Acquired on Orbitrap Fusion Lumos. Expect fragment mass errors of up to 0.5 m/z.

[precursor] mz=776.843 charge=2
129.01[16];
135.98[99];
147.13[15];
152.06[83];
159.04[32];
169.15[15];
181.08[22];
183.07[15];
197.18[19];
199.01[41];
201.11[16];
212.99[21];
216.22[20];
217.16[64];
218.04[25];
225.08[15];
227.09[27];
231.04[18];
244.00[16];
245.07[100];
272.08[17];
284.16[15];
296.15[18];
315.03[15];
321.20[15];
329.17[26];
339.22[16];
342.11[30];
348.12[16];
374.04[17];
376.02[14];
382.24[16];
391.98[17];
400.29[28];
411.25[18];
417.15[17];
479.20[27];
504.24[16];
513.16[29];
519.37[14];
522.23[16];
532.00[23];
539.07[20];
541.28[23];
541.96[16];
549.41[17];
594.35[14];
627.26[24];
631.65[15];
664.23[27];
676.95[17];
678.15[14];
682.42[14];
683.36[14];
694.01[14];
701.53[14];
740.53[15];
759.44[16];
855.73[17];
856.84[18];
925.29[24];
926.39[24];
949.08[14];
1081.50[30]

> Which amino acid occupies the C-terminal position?
Lysine [K].

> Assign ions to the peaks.
- 245.07: b2
- 217.16: a2
- 1081.50: y10-H3PO4
- 400.29: y4-H3PO4
- 227.09: b2-H2O
- 329.17: y3-H3PO4
- 627.26: y6-H3PO4
- 925.29: b8-NH3
- 216.22: y2-H3PO4
- 296.15: y2-H2O
- 374.04: b3
- 129.01: y1-H2O
- 740.53: y7-H3PO4
- 147.13: y1
- 594.35: y5-NH3

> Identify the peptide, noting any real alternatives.
DEEPEDINIAIS(ph)K 99%

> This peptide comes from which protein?
Keratinocyte-associated transmembrane protein 2 (Kct2, Q8K201), residues 154 to 166.